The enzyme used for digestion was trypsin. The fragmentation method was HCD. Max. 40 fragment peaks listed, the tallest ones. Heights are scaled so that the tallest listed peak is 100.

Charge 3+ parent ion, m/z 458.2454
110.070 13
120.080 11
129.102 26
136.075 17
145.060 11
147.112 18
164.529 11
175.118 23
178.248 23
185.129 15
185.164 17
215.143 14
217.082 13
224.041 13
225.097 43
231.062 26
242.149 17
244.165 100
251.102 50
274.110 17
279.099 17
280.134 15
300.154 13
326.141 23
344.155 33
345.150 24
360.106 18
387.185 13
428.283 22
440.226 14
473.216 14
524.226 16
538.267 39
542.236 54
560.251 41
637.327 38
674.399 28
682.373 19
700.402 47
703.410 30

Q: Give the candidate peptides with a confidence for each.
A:
  SHTFSIGSQALPK [99%]

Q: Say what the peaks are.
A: {"110.070": "imm H", "120.080": "imm F", "129.102": "y1-H2O", "147.112": "y1", "225.097": "b2", "244.165": "y2", "326.141": "b3", "344.155": "GSQA internal", "428.283": "y4", "473.216": "b4", "542.236": "b5-H2O", "560.251": "b5", "700.402": "y7"}